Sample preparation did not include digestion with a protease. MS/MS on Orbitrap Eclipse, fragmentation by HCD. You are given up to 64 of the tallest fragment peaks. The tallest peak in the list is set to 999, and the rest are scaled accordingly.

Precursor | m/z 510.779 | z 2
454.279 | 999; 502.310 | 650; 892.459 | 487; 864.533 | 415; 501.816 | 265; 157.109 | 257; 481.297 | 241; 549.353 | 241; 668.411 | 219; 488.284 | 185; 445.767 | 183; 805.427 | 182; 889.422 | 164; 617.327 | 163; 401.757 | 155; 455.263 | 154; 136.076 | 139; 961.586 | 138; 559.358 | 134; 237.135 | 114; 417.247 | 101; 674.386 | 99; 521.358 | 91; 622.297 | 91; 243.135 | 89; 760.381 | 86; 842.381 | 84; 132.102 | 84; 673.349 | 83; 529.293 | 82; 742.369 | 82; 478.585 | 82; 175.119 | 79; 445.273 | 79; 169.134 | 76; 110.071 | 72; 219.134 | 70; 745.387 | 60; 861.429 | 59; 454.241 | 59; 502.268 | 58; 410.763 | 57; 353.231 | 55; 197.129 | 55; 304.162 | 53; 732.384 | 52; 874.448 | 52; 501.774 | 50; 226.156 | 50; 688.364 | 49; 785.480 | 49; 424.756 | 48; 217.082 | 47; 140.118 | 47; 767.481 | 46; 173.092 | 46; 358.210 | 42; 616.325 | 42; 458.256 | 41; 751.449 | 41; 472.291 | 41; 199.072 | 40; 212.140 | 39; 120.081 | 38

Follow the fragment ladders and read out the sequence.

The precursor, m/z 510.779 with charge state 2+, has neutral mass 1019.543 Da.

y ladder from the C-terminus, baseline water + proton = 19.018:
y1 132.102: +113.084 = L/I
y2 219.134: +87.032 = S
y? 559.358: +340.224 = an open gap
y? 674.386: +115.028 = D
y? 805.427: +131.041 = M
y? 892.459: +87.032 = S
Subtract the last y ion from the whole peptide (MH+): 128.09 = K

Together the steps give KSMD(340.224 Da)SL, with each open stretch written as its mass. L is written for L/I.

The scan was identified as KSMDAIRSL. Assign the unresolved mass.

The gap of 340.224 is AIR, calculated 340.222.
The peptide's calculated mass is 1019.543 Da.

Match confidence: 99%
Interpreted peaks:
m/z 132.102: y1
m/z 219.134: y2
m/z 559.358: y5
m/z 674.386: y6
m/z 805.427: y7
m/z 892.459: y8
m/z 358.210: y3-NH3
m/z 874.448: y8-H2O
m/z 501.774: prec-H2O 2+
m/z 502.268: prec-NH3 2+
Likely co-fragmented peptide: RPVPVPRSL [z=2] - b3 353.231, y4 472.291, b5 549.353, y6 668.411, y7 767.481, y8 864.533